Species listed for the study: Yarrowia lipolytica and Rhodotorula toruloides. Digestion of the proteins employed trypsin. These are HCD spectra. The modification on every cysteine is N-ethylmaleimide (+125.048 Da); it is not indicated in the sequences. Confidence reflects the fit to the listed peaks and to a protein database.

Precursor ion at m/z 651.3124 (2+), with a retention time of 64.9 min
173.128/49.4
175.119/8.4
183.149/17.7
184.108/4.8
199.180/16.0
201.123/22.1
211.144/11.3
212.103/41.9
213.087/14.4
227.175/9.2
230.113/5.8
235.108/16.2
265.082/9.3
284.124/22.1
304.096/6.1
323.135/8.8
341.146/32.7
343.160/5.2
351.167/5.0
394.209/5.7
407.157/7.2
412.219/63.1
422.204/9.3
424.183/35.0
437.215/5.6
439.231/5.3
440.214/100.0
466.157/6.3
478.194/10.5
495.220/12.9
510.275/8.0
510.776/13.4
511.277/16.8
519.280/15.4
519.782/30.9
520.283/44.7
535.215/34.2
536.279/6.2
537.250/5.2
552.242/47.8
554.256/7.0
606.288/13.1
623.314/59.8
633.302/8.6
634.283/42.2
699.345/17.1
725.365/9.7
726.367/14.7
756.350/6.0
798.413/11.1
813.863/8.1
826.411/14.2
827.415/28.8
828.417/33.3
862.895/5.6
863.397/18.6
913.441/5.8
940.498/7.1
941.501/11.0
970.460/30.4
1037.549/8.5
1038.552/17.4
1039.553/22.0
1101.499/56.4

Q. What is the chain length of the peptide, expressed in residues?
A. It has 11 residues.

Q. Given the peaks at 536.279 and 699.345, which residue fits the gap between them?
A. The observed gap, 163.066, agrees with the residue mass of tyrosine (Y), 163.063.

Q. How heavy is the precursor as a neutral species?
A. 1300.610 Da, obtained as 2 × (m/z − 1.00728).

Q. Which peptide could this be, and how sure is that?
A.
1. TVMGDVYVFDR (almost certain, 99%)

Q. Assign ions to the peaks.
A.
175.119,y1
437.215,y3
536.279,y4
699.345,y5
798.413,y6
913.441,y7
970.460,y8
1101.499,y9
201.123,b2
173.128,a2

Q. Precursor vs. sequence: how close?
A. The deviation from the calculated m/z of 651.3134 is -1.5 ppm.